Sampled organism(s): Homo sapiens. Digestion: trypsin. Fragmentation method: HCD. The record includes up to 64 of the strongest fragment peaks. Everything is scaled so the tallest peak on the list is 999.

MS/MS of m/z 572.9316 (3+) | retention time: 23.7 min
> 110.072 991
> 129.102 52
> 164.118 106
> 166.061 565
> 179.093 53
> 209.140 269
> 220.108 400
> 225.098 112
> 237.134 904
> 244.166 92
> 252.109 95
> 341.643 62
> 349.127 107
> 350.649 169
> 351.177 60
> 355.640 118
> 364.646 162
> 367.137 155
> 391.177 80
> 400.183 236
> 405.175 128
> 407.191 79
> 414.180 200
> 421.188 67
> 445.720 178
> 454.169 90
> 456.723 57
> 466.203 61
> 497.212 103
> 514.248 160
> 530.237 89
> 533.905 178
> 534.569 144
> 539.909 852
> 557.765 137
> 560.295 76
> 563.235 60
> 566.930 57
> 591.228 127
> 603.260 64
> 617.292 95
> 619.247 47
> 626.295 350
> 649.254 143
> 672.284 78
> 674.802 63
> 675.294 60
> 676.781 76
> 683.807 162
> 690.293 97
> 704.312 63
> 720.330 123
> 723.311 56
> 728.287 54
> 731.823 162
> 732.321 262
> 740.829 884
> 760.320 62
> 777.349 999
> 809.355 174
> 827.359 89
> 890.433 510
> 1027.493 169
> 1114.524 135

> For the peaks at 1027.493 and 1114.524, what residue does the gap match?
The residue mass of serine (S) is 87.032, which matches the gap of 87.031.

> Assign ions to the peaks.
{"y2": 244.166, "y4": 560.295, "y5": 720.330, "y6": 777.349, "y7": 890.433, "y7 2+": 445.720, "y8": 1027.493, "y8 2+": 514.248, "y9": 1114.524, "y9 2+": 557.765, "y10 2+": 626.295, "y11 2+": 683.807, "y12 2+": 740.829, "y13 2+": 809.355, "y13 3+": 539.909, "b2": 237.134, "b3": 351.177, "b4": 466.203, "b5": 603.260, "b6": 690.293, "b7": 827.359, "b7 2+": 414.180, "y1-H2O": 129.102, "y6-NH3": 760.320, "y10-H2O 2+": 617.292, "y11-H2O 2+": 674.802, "y11-NH3 2+": 675.294, "y12-H2O 2+": 731.823, "y12-NH3 2+": 732.321, "b6-H2O": 672.284, "b7-H2O 2+": 405.175, "a2": 209.140, "precursor-H2O 3+": 566.930, "internal HS": 225.098, "internal HN": 252.109, "internal HND": 367.137, "internal NDHS": 454.169, "immonium H": 110.072}

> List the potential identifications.
VHNDHSHLGC[Carbamidomethyl]C[Carbamidomethyl]RPK (confidence 99%)